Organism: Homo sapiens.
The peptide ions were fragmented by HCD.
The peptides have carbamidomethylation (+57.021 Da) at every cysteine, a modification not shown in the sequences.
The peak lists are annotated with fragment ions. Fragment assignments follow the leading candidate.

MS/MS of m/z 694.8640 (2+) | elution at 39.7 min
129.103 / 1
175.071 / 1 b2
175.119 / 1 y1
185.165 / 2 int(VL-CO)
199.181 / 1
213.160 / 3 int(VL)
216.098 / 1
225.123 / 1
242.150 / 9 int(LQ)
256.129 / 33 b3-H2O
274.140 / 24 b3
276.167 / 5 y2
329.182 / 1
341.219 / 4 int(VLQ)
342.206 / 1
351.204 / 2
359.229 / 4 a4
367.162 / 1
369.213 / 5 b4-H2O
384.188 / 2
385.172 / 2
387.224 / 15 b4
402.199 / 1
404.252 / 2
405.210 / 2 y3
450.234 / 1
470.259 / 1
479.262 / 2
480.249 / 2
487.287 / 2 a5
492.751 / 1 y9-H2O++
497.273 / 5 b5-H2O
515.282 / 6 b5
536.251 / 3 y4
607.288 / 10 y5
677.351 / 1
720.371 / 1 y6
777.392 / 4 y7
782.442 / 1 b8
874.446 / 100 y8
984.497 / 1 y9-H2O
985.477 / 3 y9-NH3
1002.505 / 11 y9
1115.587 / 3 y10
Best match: SSVLQPGIAMETR
ID confidence: confident, 99%
Not ruled out: none close
Formula: C58H101N17O20S
Precursor mass error: +0.4 ppm
Bonds covered: 11 of 12
Order not shown by the fragments: none